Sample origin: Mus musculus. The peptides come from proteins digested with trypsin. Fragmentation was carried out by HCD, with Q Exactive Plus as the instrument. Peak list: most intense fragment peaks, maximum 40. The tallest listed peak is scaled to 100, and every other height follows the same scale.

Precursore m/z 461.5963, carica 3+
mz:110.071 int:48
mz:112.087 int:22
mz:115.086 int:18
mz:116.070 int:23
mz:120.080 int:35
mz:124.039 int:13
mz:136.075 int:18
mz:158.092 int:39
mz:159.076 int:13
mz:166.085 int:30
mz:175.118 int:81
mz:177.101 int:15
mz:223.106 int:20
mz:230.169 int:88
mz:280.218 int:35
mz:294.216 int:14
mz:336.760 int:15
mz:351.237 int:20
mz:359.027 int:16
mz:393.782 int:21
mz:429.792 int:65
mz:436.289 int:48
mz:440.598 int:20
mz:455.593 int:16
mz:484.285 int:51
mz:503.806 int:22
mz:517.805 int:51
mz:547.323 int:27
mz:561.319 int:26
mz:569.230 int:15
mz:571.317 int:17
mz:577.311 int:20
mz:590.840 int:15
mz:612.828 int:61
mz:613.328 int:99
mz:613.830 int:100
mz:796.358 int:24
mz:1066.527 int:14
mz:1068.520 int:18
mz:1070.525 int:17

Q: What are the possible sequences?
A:
  [TMT6plex]-K[TMT6plex]GGLGM[Dioxidation]SSR 90%

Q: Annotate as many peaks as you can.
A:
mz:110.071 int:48 [unassigned]
mz:112.087 int:22 [imm(R-17)]
mz:115.086 int:18 [unassigned]
mz:116.070 int:23 [unassigned]
mz:120.080 int:35 [unassigned]
mz:124.039 int:13 [unassigned]
mz:136.075 int:18 [unassigned]
mz:158.092 int:39 [y1-17]
mz:159.076 int:13 [unassigned]
mz:166.085 int:30 [unassigned]
mz:175.118 int:81 [y1]
mz:177.101 int:15 [unassigned]
mz:223.106 int:20 [unassigned]
mz:230.169 int:88 [intact tag]
mz:280.218 int:35 [unassigned]
mz:294.216 int:14 [b1^2]
mz:336.760 int:15 [unassigned]
mz:351.237 int:20 [b3^2]
mz:359.027 int:16 [unassigned]
mz:393.782 int:21 [unassigned]
mz:429.792 int:65 [unassigned]
mz:436.289 int:48 [b5^2]
mz:440.598 int:20 [unassigned]
mz:455.593 int:16 [prec-18^3]
mz:484.285 int:51 [unassigned]
mz:503.806 int:22 [unassigned]
mz:517.805 int:51 [b6^2]
mz:547.323 int:27 [unassigned]
mz:561.319 int:26 [b7^2]
mz:569.230 int:15 [y5]
mz:571.317 int:17 [unassigned]
mz:577.311 int:20 [unassigned]
mz:590.840 int:15 [unassigned]
mz:612.828 int:61 [unassigned]
mz:613.328 int:99 [unassigned]
mz:613.830 int:100 [unassigned]
mz:796.358 int:24 [y8]
mz:1066.527 int:14 [unassigned]
mz:1068.520 int:18 [unassigned]
mz:1070.525 int:17 [unassigned]

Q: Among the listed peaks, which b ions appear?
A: b1, b3, b5, b6 and b7.

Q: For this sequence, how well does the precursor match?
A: Calculated m/z: 461.5991; error: -6.0 ppm.

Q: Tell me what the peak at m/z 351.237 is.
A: m/z 351.237 is assigned as b3^2, that is, the first 3 residues (KGG), charge 2+.